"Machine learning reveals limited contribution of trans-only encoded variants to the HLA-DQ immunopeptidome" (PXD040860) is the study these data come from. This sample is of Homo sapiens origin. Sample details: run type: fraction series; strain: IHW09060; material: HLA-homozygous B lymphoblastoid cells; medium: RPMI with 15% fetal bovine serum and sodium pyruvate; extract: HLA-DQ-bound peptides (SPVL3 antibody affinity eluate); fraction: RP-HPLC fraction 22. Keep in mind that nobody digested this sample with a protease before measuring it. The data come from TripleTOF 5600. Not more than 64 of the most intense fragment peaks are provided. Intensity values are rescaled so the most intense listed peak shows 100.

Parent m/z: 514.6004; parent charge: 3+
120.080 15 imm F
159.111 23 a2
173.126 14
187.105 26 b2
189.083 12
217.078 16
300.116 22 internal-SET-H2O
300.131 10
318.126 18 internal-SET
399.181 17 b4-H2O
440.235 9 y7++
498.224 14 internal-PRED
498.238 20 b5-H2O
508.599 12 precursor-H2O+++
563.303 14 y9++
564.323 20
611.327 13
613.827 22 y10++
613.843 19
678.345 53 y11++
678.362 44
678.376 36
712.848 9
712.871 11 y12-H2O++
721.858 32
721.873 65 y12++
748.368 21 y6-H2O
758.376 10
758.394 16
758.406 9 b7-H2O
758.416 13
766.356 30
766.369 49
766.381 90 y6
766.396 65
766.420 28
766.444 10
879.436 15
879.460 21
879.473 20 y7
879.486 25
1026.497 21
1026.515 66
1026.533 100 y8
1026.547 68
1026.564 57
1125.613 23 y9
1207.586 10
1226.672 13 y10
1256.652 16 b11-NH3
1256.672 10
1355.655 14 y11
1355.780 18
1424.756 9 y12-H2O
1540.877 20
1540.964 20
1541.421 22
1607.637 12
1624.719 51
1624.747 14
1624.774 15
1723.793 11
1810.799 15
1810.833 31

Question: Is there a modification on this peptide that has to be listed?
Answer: Nope.

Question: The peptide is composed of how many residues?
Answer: Its length is 13 residues.

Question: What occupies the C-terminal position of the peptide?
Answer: L/I, that is, leucine or isoleucine.

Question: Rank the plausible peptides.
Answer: VSETVFLPREDHL
Confidence in the match: 0.99

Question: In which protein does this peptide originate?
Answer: HLA class II histocompatibility antigen, DR alpha chain (HLA-DRA, P01903), residues 157 to 169.

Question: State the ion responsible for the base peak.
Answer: The peak at m/z 1026.533 is the ion y8, which here means the last 8 residues (FLPREDHL), charge 1+.

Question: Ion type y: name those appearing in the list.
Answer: y6, y7, y8, y9, y10, y11 and y12.

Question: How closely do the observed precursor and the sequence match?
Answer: The deviation from the calculated m/z of 514.6035 is -6.0 ppm.